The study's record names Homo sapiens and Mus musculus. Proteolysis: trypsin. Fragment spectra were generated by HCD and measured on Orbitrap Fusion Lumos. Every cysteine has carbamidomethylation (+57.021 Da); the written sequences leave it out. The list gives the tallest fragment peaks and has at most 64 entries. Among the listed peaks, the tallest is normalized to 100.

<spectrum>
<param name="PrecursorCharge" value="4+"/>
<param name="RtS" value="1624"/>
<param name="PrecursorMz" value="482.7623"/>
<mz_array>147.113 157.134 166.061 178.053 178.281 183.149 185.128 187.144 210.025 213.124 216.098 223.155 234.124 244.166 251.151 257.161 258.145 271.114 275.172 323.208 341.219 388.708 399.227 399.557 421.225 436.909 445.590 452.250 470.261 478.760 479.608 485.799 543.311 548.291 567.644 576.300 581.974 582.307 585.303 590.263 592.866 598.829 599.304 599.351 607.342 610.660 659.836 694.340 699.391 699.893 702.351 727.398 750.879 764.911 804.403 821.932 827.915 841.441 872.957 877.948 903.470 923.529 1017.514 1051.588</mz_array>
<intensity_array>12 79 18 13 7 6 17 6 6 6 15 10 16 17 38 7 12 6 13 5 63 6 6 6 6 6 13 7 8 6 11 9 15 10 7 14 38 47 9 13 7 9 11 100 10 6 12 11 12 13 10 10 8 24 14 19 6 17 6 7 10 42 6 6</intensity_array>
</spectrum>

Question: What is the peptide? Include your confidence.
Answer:
1. ALTNMSRTLVNKEEPPK: firm, 99%

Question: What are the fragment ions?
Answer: [(147.113, "y(1)"), (157.134, "a(2)"), (185.128, "b(2)"), (244.166, "y(2)"), (323.208, "y(3)-H2O"), (341.219, "y(3)"), (421.225, "y(7)²⁺"), (452.250, "y(4)-H2O"), (470.261, "y(4)"), (548.291, "y(14)³⁺"), (581.974, "y(15)³⁺"), (582.307, "y(15)³⁺ 13C"), (599.304, "y(5)"), (699.391, "y(12)²⁺"), (699.893, "y(12)²⁺ 13C"), (727.398, "y(6)"), (764.911, "y(13)²⁺"), (821.932, "y(14)²⁺"), (841.441, "y(7)")]

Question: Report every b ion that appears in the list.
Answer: b2.